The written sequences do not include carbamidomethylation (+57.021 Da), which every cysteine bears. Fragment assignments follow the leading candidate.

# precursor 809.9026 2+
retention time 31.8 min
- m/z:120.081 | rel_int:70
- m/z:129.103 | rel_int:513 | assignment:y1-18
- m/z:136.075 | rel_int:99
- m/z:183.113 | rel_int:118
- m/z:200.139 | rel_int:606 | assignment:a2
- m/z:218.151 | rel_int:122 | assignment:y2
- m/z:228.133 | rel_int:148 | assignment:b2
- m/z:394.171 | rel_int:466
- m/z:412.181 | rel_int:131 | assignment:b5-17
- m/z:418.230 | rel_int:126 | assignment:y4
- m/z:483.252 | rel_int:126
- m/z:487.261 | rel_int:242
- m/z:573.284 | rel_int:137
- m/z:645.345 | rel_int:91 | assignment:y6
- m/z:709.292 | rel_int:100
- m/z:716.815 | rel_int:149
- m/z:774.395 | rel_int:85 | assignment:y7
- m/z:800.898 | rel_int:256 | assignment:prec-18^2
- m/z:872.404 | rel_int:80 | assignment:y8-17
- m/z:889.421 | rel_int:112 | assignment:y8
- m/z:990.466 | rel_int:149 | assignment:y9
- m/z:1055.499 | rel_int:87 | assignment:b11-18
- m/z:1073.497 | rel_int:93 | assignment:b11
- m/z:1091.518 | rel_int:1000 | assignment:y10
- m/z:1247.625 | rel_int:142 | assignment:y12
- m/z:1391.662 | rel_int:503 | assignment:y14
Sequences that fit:
- QVGSGVTTDQ[Deamidated]VQAEAK (60%)
- QVGSGVTTDQVQ[Deamidated]AEAK (40%)

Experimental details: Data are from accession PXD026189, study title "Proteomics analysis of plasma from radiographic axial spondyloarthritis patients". Taxon: Homo sapiens. Plasma proteomics of biologic-naive axial spondyloarthritis patients before and during treatment with the TNF inhibitor adalimumab, sampled at baseline, day 3-5, week 2 and week 14. Patients were classified as responders or non-responders by ASAS20 at week 14 to find markers of treatment effect and response. The sample: material: depleted plasma; treatment: adalimumab; clinical group: axial spondyloarthritis, responder. Protease for the digest: trypsin. Instrument = Q Exactive HF.